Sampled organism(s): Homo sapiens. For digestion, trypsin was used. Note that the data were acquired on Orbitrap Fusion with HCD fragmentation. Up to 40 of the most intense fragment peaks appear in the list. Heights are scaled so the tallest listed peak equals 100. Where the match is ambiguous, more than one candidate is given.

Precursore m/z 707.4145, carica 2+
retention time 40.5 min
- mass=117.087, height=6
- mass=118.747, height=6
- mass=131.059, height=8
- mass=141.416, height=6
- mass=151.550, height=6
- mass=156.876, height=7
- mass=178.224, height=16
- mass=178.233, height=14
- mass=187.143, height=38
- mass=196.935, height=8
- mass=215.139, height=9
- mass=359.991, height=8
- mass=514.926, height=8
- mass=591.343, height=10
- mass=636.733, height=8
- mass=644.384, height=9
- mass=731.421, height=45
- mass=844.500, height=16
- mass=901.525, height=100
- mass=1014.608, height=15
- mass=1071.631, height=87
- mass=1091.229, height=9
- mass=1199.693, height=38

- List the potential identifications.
  TLQGLGISWLGLR
Estimated confidence: very strong

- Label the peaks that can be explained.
  644.384 = y(5) | 731.421 = y(6) +S | 844.500 = y(7) +I | 901.525 = y(8) +G | 1014.608 = y(9) +L | 1071.631 = y(10) +G | 1199.693 = y(11) +Q | 215.139 = b(2) +TL | 591.343 = y(11)-H2O(2+) | 187.143 = a(2)

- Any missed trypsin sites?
  There are none.

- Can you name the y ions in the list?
  y5, y6, y7, y8, y9, y10 and y11.

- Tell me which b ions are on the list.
  b2.